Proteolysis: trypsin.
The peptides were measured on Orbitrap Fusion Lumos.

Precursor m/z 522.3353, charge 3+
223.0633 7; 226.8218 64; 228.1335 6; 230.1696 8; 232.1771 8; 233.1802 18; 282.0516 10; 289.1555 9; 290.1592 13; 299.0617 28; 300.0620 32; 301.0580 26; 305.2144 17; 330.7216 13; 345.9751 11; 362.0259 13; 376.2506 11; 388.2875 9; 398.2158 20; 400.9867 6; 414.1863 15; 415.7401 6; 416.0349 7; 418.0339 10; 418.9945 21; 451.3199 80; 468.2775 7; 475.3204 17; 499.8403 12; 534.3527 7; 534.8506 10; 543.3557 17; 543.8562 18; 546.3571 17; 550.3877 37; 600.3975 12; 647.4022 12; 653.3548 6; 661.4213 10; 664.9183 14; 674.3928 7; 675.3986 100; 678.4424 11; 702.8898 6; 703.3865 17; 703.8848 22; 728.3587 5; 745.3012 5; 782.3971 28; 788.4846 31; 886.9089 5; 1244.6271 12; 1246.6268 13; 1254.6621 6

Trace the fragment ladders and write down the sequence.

The neutral mass of the precursor (m/z 522.3353, 3+) is 1563.984 Da.

y ions, from the C-terminus, starting at water plus a proton (19.018):
y1 451.3199: +432.3021 = K(+304.21)
y2 550.3877: +99.0678 = V
y3 678.4424: +128.0547 = Q
Intact peptide (MH+) less the final y ion: 886.55 = a gap (residues unknown)

Reading from the N-terminal end, the b series starts at a proton (1.007):
b1 376.2506: +375.2433 = A with the terminal +304.21
b2 475.3204: +99.0698 = V
b3 546.3571: +71.0367 = A
b4 675.3986: +129.0415 = E
b5 788.4846: +113.0860 = L/I

Between the cleavages of b 788.4846 and y 678.4424, by the precursor mass: 99.07 = V

Match: [TMTpro]-AVAEIVQVK[TMTpro], calculated mass 1563.985 Da. The mass differences alone cannot distinguish L from I.

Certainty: 99%
Matched peaks:
- tag ion, 305.21
- b1, 376.25
- y1, 451.32
- b2, 475.32
- b3, 546.36
- y2, 550.39
- a4, 647.40
- y3-NH3, 661.42
- b4, 675.40
- y3, 678.44
- b5, 788.48